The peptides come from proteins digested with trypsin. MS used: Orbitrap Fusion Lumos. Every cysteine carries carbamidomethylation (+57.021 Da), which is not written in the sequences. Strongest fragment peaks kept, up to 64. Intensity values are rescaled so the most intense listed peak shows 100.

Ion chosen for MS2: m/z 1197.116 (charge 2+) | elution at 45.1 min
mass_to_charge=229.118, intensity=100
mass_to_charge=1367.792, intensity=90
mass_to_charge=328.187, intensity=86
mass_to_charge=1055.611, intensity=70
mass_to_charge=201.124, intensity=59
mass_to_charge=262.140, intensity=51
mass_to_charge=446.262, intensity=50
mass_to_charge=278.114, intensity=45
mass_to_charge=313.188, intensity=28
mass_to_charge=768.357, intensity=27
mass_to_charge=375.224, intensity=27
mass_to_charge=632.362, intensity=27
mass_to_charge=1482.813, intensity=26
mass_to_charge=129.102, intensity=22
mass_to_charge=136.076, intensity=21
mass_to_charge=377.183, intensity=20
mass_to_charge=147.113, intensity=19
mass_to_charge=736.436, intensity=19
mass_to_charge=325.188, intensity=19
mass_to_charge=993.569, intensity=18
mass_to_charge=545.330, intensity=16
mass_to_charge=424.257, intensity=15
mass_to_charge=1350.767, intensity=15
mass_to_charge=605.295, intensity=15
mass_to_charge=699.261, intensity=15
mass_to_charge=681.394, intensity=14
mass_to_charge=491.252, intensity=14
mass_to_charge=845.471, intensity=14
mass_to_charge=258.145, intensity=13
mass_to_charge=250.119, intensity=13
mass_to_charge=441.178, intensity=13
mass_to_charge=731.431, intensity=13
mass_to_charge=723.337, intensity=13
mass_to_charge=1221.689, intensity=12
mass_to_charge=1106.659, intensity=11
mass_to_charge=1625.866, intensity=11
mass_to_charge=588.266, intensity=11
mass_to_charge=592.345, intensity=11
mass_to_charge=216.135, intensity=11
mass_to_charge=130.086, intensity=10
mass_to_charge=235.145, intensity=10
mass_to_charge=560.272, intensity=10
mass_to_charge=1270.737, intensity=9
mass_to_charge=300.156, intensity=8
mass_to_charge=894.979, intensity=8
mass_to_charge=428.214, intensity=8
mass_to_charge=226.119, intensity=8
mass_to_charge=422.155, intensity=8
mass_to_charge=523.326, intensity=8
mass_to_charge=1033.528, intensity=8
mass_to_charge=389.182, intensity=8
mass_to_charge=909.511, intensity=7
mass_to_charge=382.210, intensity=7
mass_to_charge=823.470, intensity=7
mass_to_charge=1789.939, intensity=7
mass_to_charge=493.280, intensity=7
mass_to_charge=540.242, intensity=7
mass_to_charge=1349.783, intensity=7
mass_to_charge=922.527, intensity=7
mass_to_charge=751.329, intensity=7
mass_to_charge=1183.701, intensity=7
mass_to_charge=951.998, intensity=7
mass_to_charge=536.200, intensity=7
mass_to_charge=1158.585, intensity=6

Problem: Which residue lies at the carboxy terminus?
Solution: K, lysine.

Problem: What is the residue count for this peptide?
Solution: The peptide has 21 residues.

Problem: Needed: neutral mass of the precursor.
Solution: M = (m/z − 1.00728) × 2 = 2392.217 Da.

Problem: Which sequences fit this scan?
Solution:
1) DIVYNYE(+14.02)DPSKPINVSVAIDK | 0.90

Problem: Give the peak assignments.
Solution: {"147.113": "y1+", "262.140": "y2+", "375.224": "y3+", "446.262": "y4+", "545.330": "y5+", "632.362": "y6+", "731.431": "y7+", "845.471": "y8+", "1055.611": "y10+", "1183.701": "y11+", "1270.737": "y12+", "1367.792": "y13+", "1482.813": "y14+", "1625.866": "y15+", "894.979": "y16++", "951.998": "y17++", "1033.528": "y18++", "229.118": "b2+", "328.187": "b3+", "491.252": "b4+", "605.295": "b5+", "768.357": "b6+", "129.102": "y1-H2O+", "130.086": "y1-NH3+", "1349.783": "y13-H2O+", "1350.767": "y13-NH3+", "588.266": "b5-NH3+", "751.329": "b6-NH3+", "201.124": "a2+", "216.135": "SK internal", "250.119": "YN-CO internal", "258.145": "SVA internal", "278.114": "YN internal", "300.156": "AID internal", "313.188": "PSK internal", "325.188": "PIN internal", "377.183": "VYN internal", "422.155": "YE(+14.02)D internal", "424.257": "PINV internal", "428.214": "DPSK internal", "441.178": "YNY internal", "523.326": "PSKPI internal", "536.200": "NYE(+14.02)D internal", "540.242": "VYNY internal", "136.076": "immonium Y"}

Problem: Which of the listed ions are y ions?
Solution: y1, y2, y3, y4, y5, y6, y7, y8, y10, y11, y12, y13, y14, y15, y16, y17 and y18.